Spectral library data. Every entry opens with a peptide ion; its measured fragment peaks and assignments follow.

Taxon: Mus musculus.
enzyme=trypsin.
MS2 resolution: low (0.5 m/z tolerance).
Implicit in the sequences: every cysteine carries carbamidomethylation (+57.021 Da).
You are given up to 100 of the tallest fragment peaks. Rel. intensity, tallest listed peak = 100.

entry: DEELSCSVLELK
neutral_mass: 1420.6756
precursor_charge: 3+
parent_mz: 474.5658
peaks:
  - [128.15, 8]
  - [129.13, 55, "y1-H2O"]
  - [130.02, 44]
  - [133.05, 56]
  - [134.07, 11]
  - [138.93, 14]
  - [140.98, 11]
  - [142.99, 7]
  - [147.03, 64, "y1"]
  - [157.04, 18]
  - [158.24, 6]
  - [159.15, 24]
  - [166.82, 7]
  - [170.01, 6]
  - [181.08, 17]
  - [185.05, 15]
  - [186.01, 10]
  - [187.10, 26]
  - [197.19, 18]
  - [198.08, 7]
  - [199.07, 20]
  - [200.01, 12]
  - [201.08, 12]
  - [213.03, 25]
  - [215.07, 32]
  - [217.11, 73, "a2"]
  - [218.19, 14]
  - [229.12, 8]
  - [241.03, 12]
  - [242.23, 15]
  - [243.12, 57, "y2-NH3"]
  - [244.13, 11]
  - [245.04, 80, "b2"]
  - [245.97, 9]
  - [248.01, 8]
  - [259.04, 15]
  - [260.14, 100, "y2"]
  - [261.27, 18]
  - [272.11, 8]
  - [277.73, 6]
  - [278.57, 12]
  - [287.78, 10]
  - [288.21, 6]
  - [294.11, 12]
  - [300.20, 12]
  - [303.08, 7]
  - [309.12, 9]
  - [312.10, 17]
  - [313.08, 7]
  - [316.14, 7]
  - [329.10, 9]
  - [330.12, 11]
  - [338.01, 6]
  - [342.19, 15]
  - [346.17, 8, "a3"]
  - [347.14, 8]
  - [356.11, 16]
  - [356.70, 11]
  - [357.26, 9]
  - [370.04, 7]
  - [371.22, 34]
  - [372.10, 12]
  - [374.05, 95, "b3"]
  - [374.55, 7]
  - [375.08, 20]
  - [375.47, 6]
  - [377.02, 6]
  - [382.04, 12]
  - [382.76, 10]
  - [389.21, 17, "y3"]
  - [401.32, 11]
  - [401.95, 8]
  - [411.13, 8, "b7 2+"]
  - [416.22, 11]
  - [424.18, 6]
  - [427.10, 17]
  - [429.21, 6]
  - [442.85, 7]
  - [461.20, 9]
  - [469.05, 9]
  - [487.13, 46, "b4"]
  - [488.13, 10, "b4 13C"]
  - [488.99, 6]
  - [502.30, 99, "y4"]
  - [502.78, 8]
  - [503.27, 46]
  - [529.12, 8]
  - [533.37, 11]
  - [556.15, 12, "b5-H2O"]
  - [561.26, 7]
  - [574.16, 10, "b5"]
  - [575.04, 8]
  - [601.27, 25, "y5"]
  - [602.32, 13, "y5 13C"]
  - [688.41, 29, "y6"]
  - [689.36, 23]
  - [689.66, 6]
  - [721.30, 9]
  - [742.70, 6]
  - [848.40, 6, "y7"]
How sure: 98%

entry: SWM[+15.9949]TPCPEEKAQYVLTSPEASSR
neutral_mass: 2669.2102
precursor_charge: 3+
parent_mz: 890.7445
peaks:
  - [158.97, 19, "imm W"]
  - [164.99, 11]
  - [185.33, 24]
  - [200.97, 18]
  - [204.36, 10]
  - [217.23, 18]
  - [220.96, 36]
  - [229.27, 47]
  - [235.23, 12]
  - [249.03, 11]
  - [259.27, 15]
  - [274.22, 11, "b2"]
  - [274.88, 13]
  - [275.99, 28]
  - [294.11, 10]
  - [324.92, 35]
  - [363.00, 24]
  - [369.23, 21]
  - [370.00, 19]
  - [413.63, 10]
  - [419.76, 10]
  - [433.43, 15]
  - [462.27, 11]
  - [466.12, 21]
  - [476.08, 13]
  - [484.15, 18]
  - [487.10, 18]
  - [493.59, 11]
  - [504.20, 13, "b4-H2O"]
  - [596.76, 24]
  - [602.21, 11]
  - [614.05, 23]
  - [615.03, 14]
  - [645.28, 13]
  - [646.31, 51, "y6"]
  - [655.32, 18]
  - [659.81, 24]
  - [684.07, 15]
  - [692.70, 11]
  - [696.16, 11]
  - [699.77, 39]
  - [713.40, 14]
  - [725.66, 10]
  - [731.83, 11]
  - [733.33, 32, "y7"]
  - [741.35, 20]
  - [758.76, 16]
  - [761.25, 14, "b6-H2O"]
  - [779.01, 10]
  - [794.33, 22]
  - [802.53, 10]
  - [803.16, 17]
  - [812.29, 12]
  - [829.45, 17]
  - [830.45, 29]
  - [834.32, 100, "y8"]
  - [834.73, 23]
  - [835.42, 31]
  - [885.57, 12]
  - [893.91, 26]
  - [903.53, 31]
  - [908.74, 11]
  - [934.60, 11]
  - [937.59, 18]
  - [940.42, 15]
  - [946.41, 15]
  - [946.84, 19, "y17 2+"]
  - [947.41, 68, "y9"]
  - [948.44, 60]
  - [948.93, 13]
  - [949.71, 13]
  - [961.35, 20]
  - [965.40, 19]
  - [989.71, 23]
  - [1027.08, 13]
  - [1046.35, 12, "y10"]
  - [1047.89, 14]
  - [1053.98, 10]
  - [1074.94, 29, "y19 2+"]
  - [1076.49, 12]
  - [1117.14, 19]
  - [1120.51, 11]
  - [1125.92, 14, "b19 2+ or y20 2+"]
  - [1147.51, 12]
  - [1166.86, 11]
  - [1197.04, 28]
  - [1199.41, 17, "y21 2+"]
  - [1209.29, 18]
  - [1209.67, 44, "y11"]
  - [1210.47, 13, "y11 13C"]
  - [1210.82, 10]
  - [1211.66, 14]
  - [1337.61, 26, "y12"]
  - [1410.43, 15]
  - [1433.47, 30]
  - [1564.53, 13]
  - [1565.60, 10]
  - [1591.34, 12]
  - [1666.88, 14]
  - [1893.56, 13]
How sure: 99%

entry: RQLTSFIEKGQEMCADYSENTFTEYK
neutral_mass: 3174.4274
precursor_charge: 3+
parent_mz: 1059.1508
peaks:
  - [147.08, 34, "y1"]
  - [157.02, 21]
  - [204.01, 24]
  - [240.16, 16]
  - [240.90, 14]
  - [292.11, 14, "y2-H2O"]
  - [293.19, 14]
  - [310.15, 100, "y2"]
  - [311.21, 24]
  - [315.15, 19]
  - [421.13, 15, "y3-H2O"]
  - [422.19, 18, "y3-NH3"]
  - [439.17, 17, "y3"]
  - [499.41, 25, "b4"]
  - [500.39, 15]
  - [540.30, 62, "y4"]
  - [541.12, 21, "y4 13C"]
  - [554.19, 16]
  - [572.03, 14]
  - [586.36, 15, "b5"]
  - [589.10, 21]
  - [590.01, 20]
  - [645.42, 14]
  - [695.60, 15]
  - [705.26, 14]
  - [706.53, 17]
  - [710.02, 24]
  - [733.44, 54, "b6"]
  - [734.33, 43]
  - [775.13, 25, "b13 2+"]
  - [788.31, 34, "y6"]
  - [790.34, 14]
  - [816.30, 19]
  - [818.39, 53]
  - [819.50, 25]
  - [830.82, 18]
  - [846.41, 63, "b7"]
  - [846.82, 21]
  - [847.42, 35]
  - [855.91, 17]
  - [874.59, 22]
  - [888.55, 14]
  - [902.33, 26, "y7"]
  - [908.12, 15]
  - [934.41, 14]
  - [944.79, 14]
  - [947.51, 32]
  - [948.02, 38, "b16 2+"]
  - [948.66, 58]
  - [955.28, 15]
  - [958.43, 43]
  - [975.52, 90, "b8"]
  - [976.60, 79]
  - [977.42, 19]
  - [992.48, 22]
  - [993.56, 23]
  - [996.23, 17]
  - [1005.21, 15]
  - [1020.39, 27, "b17-H2O 2+"]
  - [1029.37, 17, "b17 2+"]
  - [1031.39, 20, "y8"]
  - [1038.92, 32]
  - [1043.69, 14]
  - [1044.12, 19]
  - [1053.46, 20, "parent-H2O 3+"]
  - [1053.77, 36]
  - [1054.31, 42]
  - [1054.80, 17]
  - [1061.59, 18]
  - [1073.27, 32, "b18 2+"]
  - [1101.50, 16]
  - [1103.56, 38, "b9"]
  - [1114.44, 20]
  - [1118.46, 31, "y9"]
  - [1119.49, 30]
  - [1120.61, 26]
  - [1137.53, 18, "b19 2+"]
  - [1169.46, 17]
  - [1186.35, 22]
  - [1196.21, 15]
  - [1223.58, 15]
  - [1235.73, 30]
  - [1237.05, 22]
  - [1246.19, 32]
  - [1273.67, 29]
  - [1278.89, 14]
  - [1281.50, 30, "y10"]
  - [1282.52, 31]
  - [1289.60, 14]
  - [1299.95, 16]
  - [1320.38, 15]
  - [1331.10, 14]
  - [1369.51, 15]
  - [1396.59, 29, "y11"]
  - [1397.65, 34]
  - [1399.59, 21]
  - [1417.64, 17, "b12"]
  - [1468.72, 23]
  - [1628.78, 16]
  - [1760.66, 29]
How sure: 99%

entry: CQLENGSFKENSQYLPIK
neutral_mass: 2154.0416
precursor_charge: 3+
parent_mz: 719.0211
peaks:
  - [147.15, 43, "y1"]
  - [159.04, 6]
  - [161.02, 15]
  - [178.05, 78]
  - [181.16, 19]
  - [183.15, 18]
  - [198.05, 17]
  - [199.01, 20]
  - [207.11, 7]
  - [211.18, 26]
  - [212.10, 15]
  - [215.27, 18]
  - [216.09, 8]
  - [226.01, 8]
  - [243.05, 8]
  - [243.41, 8]
  - [246.13, 8]
  - [249.12, 8]
  - [260.23, 13, "y2"]
  - [270.11, 7]
  - [271.06, 7]
  - [271.76, 8]
  - [272.14, 24, "b2-NH3"]
  - [276.20, 15]
  - [286.05, 8]
  - [289.20, 68, "b2"]
  - [290.22, 9]
  - [291.18, 7]
  - [314.10, 6]
  - [340.17, 12]
  - [357.27, 100, "y3"]
  - [358.21, 26, "y3 13C"]
  - [371.04, 8]
  - [373.18, 8]
  - [402.22, 28, "b3"]
  - [470.36, 15, "y4"]
  - [473.27, 7]
  - [490.29, 7]
  - [531.22, 13, "b4"]
  - [550.25, 6]
  - [571.69, 6]
  - [582.40, 8]
  - [587.14, 7]
  - [603.32, 13]
  - [606.33, 12]
  - [610.21, 7]
  - [626.98, 9]
  - [633.24, 9]
  - [634.65, 9]
  - [653.82, 8]
  - [655.09, 12]
  - [664.24, 11]
  - [671.47, 10]
  - [692.22, 10]
  - [714.36, 7]
  - [727.39, 16, "y12 2+"]
  - [731.65, 12]
  - [736.08, 13]
  - [747.39, 11]
  - [755.75, 9]
  - [756.25, 16, "y13 2+"]
  - [774.12, 9]
  - [789.19, 6]
  - [804.04, 6, "y14-H2O 2+"]
  - [804.53, 10]
  - [805.21, 18]
  - [810.92, 7]
  - [812.75, 7]
  - [813.37, 18, "y14 2+"]
  - [818.31, 7]
  - [835.60, 7]
  - [848.45, 15, "y7"]
  - [849.61, 10, "y7 13C"]
  - [864.38, 7]
  - [868.39, 11]
  - [868.89, 14]
  - [869.90, 10]
  - [878.68, 6]
  - [887.33, 8]
  - [917.78, 6]
  - [925.18, 8, "y16-H2O 2+"]
  - [925.77, 6]
  - [926.79, 6]
  - [934.11, 18, "y16 2+"]
  - [934.81, 22]
  - [935.30, 11]
  - [962.55, 11, "y8"]
  - [963.55, 12]
  - [990.17, 12]
  - [992.47, 7]
  - [997.46, 6]
  - [1016.61, 8]
  - [1019.50, 7]
  - [1091.60, 17, "y9"]
  - [1092.63, 12, "y9 13C"]
  - [1098.56, 7]
  - [1219.69, 7, "y10"]
  - [1366.80, 14, "y11"]
  - [1510.74, 8, "y13"]
  - [1575.46, 7]
How sure: 99%

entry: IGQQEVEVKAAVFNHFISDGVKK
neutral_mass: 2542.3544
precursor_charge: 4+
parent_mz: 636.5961
peaks:
  - [147.13, 76, "y1"]
  - [171.10, 64, "b2"]
  - [173.10, 100]
  - [175.07, 22]
  - [186.05, 48]
  - [187.12, 32]
  - [188.12, 32]
  - [199.21, 23]
  - [201.14, 39]
  - [212.17, 27]
  - [213.13, 44]
  - [229.23, 33]
  - [230.11, 21]
  - [240.10, 60]
  - [257.09, 44]
  - [258.01, 58]
  - [270.99, 28]
  - [275.23, 48, "y2"]
  - [276.07, 21]
  - [285.24, 24]
  - [299.25, 35, "b3"]
  - [314.12, 29]
  - [339.25, 22]
  - [369.17, 28]
  - [387.24, 21]
  - [399.52, 26]
  - [408.20, 36]
  - [427.17, 26, "b4"]
  - [431.21, 46, "y4"]
  - [432.16, 25]
  - [469.17, 21]
  - [474.68, 24]
  - [481.18, 34]
  - [487.11, 22]
  - [497.16, 23]
  - [497.54, 32]
  - [501.33, 28]
  - [515.70, 29]
  - [521.05, 38]
  - [531.29, 42]
  - [542.10, 37, "b10 2+"]
  - [543.31, 22]
  - [554.50, 21, "y15 3+"]
  - [562.67, 22]
  - [564.73, 24]
  - [574.40, 50]
  - [575.72, 21]
  - [578.08, 23]
  - [586.28, 21]
  - [598.34, 32]
  - [619.07, 20]
  - [630.29, 37]
  - [633.17, 25]
  - [633.62, 24]
  - [646.38, 21, "y11 2+"]
  - [654.73, 36]
  - [663.69, 21, "y18 3+"]
  - [687.60, 24]
  - [695.22, 28]
  - [701.17, 24]
  - [715.21, 21]
  - [721.41, 21]
  - [730.30, 25]
  - [731.42, 36, "y13 2+"]
  - [731.85, 32]
  - [735.64, 35]
  - [743.48, 30]
  - [746.47, 56, "y7"]
  - [747.41, 55]
  - [748.53, 21]
  - [756.40, 23, "a7"]
  - [763.46, 30]
  - [767.41, 33, "y14 2+ or b7-NH3"]
  - [767.80, 23]
  - [774.43, 41]
  - [779.78, 32]
  - [780.40, 21]
  - [786.01, 54]
  - [786.84, 24]
  - [799.46, 46]
  - [805.21, 52]
  - [805.55, 25]
  - [810.89, 59, "y22 3+"]
  - [811.38, 33]
  - [830.98, 45, "y15 2+"]
  - [831.52, 36]
  - [893.46, 70, "y8"]
  - [894.47, 41, "y8 13C"]
  - [895.55, 23]
  - [910.44, 21]
  - [946.13, 26]
  - [995.48, 23]
  - [1001.43, 65]
  - [1002.36, 33]
  - [1031.55, 23]
  - [1041.44, 21]
  - [1058.99, 20, "y19 2+"]
  - [1059.57, 34]
  - [1144.76, 23, "y10"]
  - [1291.80, 25, "y11"]
How sure: 99%

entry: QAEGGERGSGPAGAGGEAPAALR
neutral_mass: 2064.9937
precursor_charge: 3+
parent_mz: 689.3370
peaks:
  - [147.10, 23]
  - [155.03, 36]
  - [156.02, 12]
  - [166.18, 35]
  - [168.92, 12]
  - [171.96, 41, "a2"]
  - [175.26, 36, "y1"]
  - [193.22, 16]
  - [201.24, 18]
  - [223.08, 35]
  - [226.04, 20]
  - [231.21, 18]
  - [243.97, 20]
  - [253.18, 22]
  - [264.25, 76, "y5 2+"]
  - [279.97, 14]
  - [288.08, 23, "y2"]
  - [311.04, 22]
  - [329.27, 34, "b3"]
  - [342.89, 29]
  - [343.98, 44]
  - [367.17, 16]
  - [370.24, 18]
  - [372.32, 17]
  - [376.54, 13]
  - [383.14, 15]
  - [413.22, 24, "y4-NH3"]
  - [416.28, 84]
  - [427.32, 21]
  - [430.25, 15, "y4"]
  - [442.95, 27]
  - [444.96, 18]
  - [456.43, 99]
  - [470.18, 43]
  - [470.54, 72]
  - [484.97, 44]
  - [503.18, 20]
  - [505.29, 30]
  - [527.01, 69]
  - [527.46, 35, "y5"]
  - [541.19, 27]
  - [551.28, 23]
  - [555.07, 42]
  - [560.29, 15]
  - [569.98, 51]
  - [571.14, 15]
  - [598.47, 62, "y6"]
  - [599.36, 41]
  - [600.66, 15]
  - [604.36, 54]
  - [624.20, 32]
  - [626.48, 46]
  - [627.27, 34]
  - [672.02, 54]
  - [672.33, 24]
  - [683.82, 100]
  - [684.37, 44]
  - [693.50, 22]
  - [698.54, 9]
  - [711.66, 22]
  - [712.24, 23]
  - [722.95, 18]
  - [727.20, 26]
  - [728.26, 20]
  - [747.62, 66]
  - [750.21, 38]
  - [751.28, 32]
  - [769.58, 27]
  - [784.69, 13, "y8"]
  - [785.16, 35]
  - [798.10, 25]
  - [824.25, 15]
  - [837.38, 34]
  - [841.34, 83, "y9 or y19 2+"]
  - [841.79, 14]
  - [842.58, 24]
  - [870.37, 13]
  - [871.37, 26]
  - [885.34, 20]
  - [901.09, 26]
  - [912.55, 56, "y10"]
  - [915.59, 18]
  - [928.90, 42]
  - [933.98, 18, "y21 2+"]
  - [934.78, 79]
  - [969.54, 26]
  - [969.97, 46, "y22 2+"]
  - [970.59, 69]
  - [1008.30, 58]
  - [1027.46, 16]
  - [1053.56, 49]
  - [1137.74, 14, "y13"]
  - [1139.61, 15]
  - [1140.62, 25]
  - [1180.52, 23]
  - [1209.72, 28]
  - [1234.14, 11]
  - [1264.57, 18]
  - [1265.48, 17]
  - [1451.66, 26]
How sure: 99%